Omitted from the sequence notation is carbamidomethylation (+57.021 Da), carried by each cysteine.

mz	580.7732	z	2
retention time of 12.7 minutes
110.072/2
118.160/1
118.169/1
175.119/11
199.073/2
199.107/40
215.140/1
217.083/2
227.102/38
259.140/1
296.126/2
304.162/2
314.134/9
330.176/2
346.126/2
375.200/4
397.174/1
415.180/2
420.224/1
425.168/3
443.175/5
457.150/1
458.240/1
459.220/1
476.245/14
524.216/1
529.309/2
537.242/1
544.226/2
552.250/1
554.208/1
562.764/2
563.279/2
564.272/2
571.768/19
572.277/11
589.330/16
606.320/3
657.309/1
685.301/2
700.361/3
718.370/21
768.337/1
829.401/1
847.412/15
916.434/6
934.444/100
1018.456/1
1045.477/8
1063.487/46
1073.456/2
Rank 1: PESEELTAER
Chance of being right: 0.99
Chemical formula: C47H77N13O21 | Calculated mass: 1159.5357 Da | Precursor mass error: -3.3 ppm | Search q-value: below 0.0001 | Order not shown by the fragments: none
Annotated peaks: y1 (175.12); a2 (199.11); internal LT (215.14); internal ES (217.08); b2 (227.10); b3-H2O (296.13); y2 (304.16); b3 (314.13); internal ESE (346.13); y3 (375.20); a4 (415.18); b4-H2O (425.17); b4 (443.18); y4-NH3 (459.22); y4 (476.25); b5-H2O (554.21); precursor-H2O²⁺ (571.77); y5 (589.33); a6 (657.31); b6 (685.30); y6-H2O (700.36); y6 (718.37); b7-H2O (768.34); y7-H2O (829.40); y7 (847.41); y8-H2O (916.43); y8 (934.44); y9-H2O (1045.48); y9 (1063.49)

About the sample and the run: Sampled organism(s): Homo sapiens. Sample details: material: colon biopsy tissue; clinical group: severe ulcerative colitis; treatment: none (no infliximab history). Cleaved with trypsin. Fragmentation was carried out by HCD, with Orbitrap Exploris 480 as the instrument.